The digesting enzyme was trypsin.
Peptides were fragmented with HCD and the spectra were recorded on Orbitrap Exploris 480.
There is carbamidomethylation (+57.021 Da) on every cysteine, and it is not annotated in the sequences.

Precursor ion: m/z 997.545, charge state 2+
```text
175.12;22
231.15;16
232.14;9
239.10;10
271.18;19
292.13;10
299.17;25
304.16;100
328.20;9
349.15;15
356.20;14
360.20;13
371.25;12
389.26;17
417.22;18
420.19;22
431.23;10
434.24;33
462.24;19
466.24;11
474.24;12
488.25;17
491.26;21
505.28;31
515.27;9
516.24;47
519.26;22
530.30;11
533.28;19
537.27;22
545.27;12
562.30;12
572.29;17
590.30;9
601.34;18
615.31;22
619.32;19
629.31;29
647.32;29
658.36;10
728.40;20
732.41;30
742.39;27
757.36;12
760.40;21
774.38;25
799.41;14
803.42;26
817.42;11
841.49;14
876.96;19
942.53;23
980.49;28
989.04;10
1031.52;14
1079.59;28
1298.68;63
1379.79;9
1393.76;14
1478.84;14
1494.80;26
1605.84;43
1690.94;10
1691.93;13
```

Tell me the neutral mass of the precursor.
1993.075 Da = 2 × (m/z − 1.00728).

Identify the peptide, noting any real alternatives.
KLFPDSNLHTIIVPDER [0.99]

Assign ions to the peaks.
304.16 [y2] | 516.24 [y4] | 1605.84 [y14] | 1079.59 [y9] | 803.42 [y14(2+)] | 942.53 [y8] | 175.12 [y1] | 615.31 [y5] | 728.40 [y6] | 876.96 [y15(2+)] | 601.34 [b5] | 389.26 [b3] | 841.49 [y7] | 1478.84 [b13] | 1393.76 [y12] | 1691.93 [b15 isotope] | 371.25 [b3-H2O] | 989.04 [p-NH3(2+)] | 1690.94 [b15] | 1379.79 [b12]
Likely co-fragmented peptide: LMQEPVPGISAVPSETNAR/2 at m/z 998.52, with 590.30 [y5] | 774.38 [y7] | 1031.52 [y10] | 1298.68 [y13] | 1494.80 [y15]